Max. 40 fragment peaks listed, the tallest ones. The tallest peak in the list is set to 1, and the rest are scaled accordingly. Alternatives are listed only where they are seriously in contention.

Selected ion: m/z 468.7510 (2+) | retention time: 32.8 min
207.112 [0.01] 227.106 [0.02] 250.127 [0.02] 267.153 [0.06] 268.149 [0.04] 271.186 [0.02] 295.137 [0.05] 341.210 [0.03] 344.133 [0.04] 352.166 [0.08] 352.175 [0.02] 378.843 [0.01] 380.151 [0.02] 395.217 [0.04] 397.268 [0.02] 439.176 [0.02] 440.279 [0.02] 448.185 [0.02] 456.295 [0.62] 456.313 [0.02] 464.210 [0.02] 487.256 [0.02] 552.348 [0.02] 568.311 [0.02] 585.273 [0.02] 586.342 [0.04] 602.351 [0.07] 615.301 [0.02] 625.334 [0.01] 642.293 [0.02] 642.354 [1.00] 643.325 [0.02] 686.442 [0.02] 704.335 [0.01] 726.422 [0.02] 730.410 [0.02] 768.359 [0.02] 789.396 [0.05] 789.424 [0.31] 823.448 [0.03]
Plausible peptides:
- FFGEPALR [99%]
Molecular formula: C45H65N11O11 | Calculated mass: 935.4865 Da | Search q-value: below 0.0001 | From protein: Helicase HerA-like C-terminal domain-containing protein (BruAb1_0585, Q57EH1) | Observed mass: 935.487 Da
Annotation:
456.30 y4
642.35 y6
789.42 y7
395.22 y7^2+
352.17 b3
568.31 y5-NH3
625.33 y6-NH3
267.15 a2

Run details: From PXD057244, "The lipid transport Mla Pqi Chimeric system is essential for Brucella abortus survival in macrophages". Material from Brucella abortus was analysed. Peptides were generated by digestion with trypsin. For these measurements the instrument was timsTOF Pro.